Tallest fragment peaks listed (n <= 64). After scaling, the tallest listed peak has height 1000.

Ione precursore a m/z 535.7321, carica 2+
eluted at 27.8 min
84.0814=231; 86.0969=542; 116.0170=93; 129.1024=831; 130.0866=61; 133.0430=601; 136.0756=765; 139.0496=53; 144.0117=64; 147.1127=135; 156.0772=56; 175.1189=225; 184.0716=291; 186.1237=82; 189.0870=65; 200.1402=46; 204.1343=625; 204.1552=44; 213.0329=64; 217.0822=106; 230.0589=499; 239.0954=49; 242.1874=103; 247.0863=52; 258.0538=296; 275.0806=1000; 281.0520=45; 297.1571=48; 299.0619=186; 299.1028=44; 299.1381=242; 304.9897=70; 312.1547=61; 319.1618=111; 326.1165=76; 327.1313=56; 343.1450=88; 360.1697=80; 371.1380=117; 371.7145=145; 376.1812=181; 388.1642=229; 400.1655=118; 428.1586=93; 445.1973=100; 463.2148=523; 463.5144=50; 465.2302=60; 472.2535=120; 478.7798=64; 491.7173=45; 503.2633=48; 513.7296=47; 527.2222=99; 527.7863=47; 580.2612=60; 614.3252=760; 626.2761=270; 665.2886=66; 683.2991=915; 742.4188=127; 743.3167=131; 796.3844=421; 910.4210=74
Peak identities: 275.0806: b2 | 683.2991: y7 | 129.1024: y1-H2O | 136.0756: imm(Y) | 204.1343: y2 | 133.0430: a1 | 86.0969: imm(L/I) | 463.2148: y5 | 796.3844: y8 | 258.0538: b2-NH3 | 626.2761: y6 | 84.0814: imm(K-NH3) | 388.1642: b3 | 376.1812: y4 | 147.1127: y1 | 371.1380: b3-NH3 | 319.1618: y3 | 527.2222: parent-NH3++ | 428.1586: b4-NH3 | 186.1237: y2-H2O | 360.1697: a3 | 910.4210: y9 | 665.2886: y7-H2O | 130.0866: y1-NH3 | 247.0863: a2
Assignment: C(cam)NIGYSGDGK, probability 98%
PTMs: carbamidomethylation on C1; Molecular formula: C43H67N13O17S; Precursor mass error: -0.2 ppm; Share of listed intensity explained: 65%; Cleavages seen: 9 of 9; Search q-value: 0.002; Measured neutral mass: 1069.450 Da; Residues the ladder does not order: none

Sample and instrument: Proteolytic enzyme: trypsin. Data were collected with HCD fragmentation on Q Exactive HF-X.